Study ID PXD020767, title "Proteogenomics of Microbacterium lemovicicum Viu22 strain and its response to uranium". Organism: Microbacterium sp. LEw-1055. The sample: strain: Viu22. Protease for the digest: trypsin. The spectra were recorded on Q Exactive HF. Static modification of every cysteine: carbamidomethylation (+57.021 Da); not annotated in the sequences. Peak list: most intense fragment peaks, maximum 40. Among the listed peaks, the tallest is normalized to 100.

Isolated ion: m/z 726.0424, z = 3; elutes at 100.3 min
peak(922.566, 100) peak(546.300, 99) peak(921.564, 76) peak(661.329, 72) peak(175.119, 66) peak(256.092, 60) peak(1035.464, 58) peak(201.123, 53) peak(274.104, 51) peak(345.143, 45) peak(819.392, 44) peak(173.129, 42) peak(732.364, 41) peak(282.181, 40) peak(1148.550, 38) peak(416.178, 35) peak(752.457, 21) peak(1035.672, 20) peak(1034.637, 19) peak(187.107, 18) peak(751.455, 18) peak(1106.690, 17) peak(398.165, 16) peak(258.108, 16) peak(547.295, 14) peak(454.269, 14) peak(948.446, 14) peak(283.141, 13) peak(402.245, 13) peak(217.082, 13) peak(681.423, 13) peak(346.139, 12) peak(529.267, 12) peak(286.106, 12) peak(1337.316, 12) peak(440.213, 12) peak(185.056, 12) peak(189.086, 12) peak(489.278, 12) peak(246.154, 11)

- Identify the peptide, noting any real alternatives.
  #1 VSIATVEQTVISESADGSGVAR (near certain)

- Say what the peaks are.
  internal-SI-CO 173.129; y1 175.119; b2 187.107; internal-SE-CO 189.086; internal-SI 201.123; internal-SE 217.082; y2 246.154; internal-EQ 258.108; b3-H2O 282.181; y4 402.245; b5-H2O 454.269; y5 489.278; y6-NH3 529.267; y6 546.300; y7 661.329; y8 732.364; y9 819.392; y10 948.446; y11 1035.464; y12 1148.550
Probably mixed in: DSAAAIGLAAAILHR, 2+, precursor 725.41. Ions: b3 274.104; b4 345.143; b5 416.178; y7 751.455; y9 921.564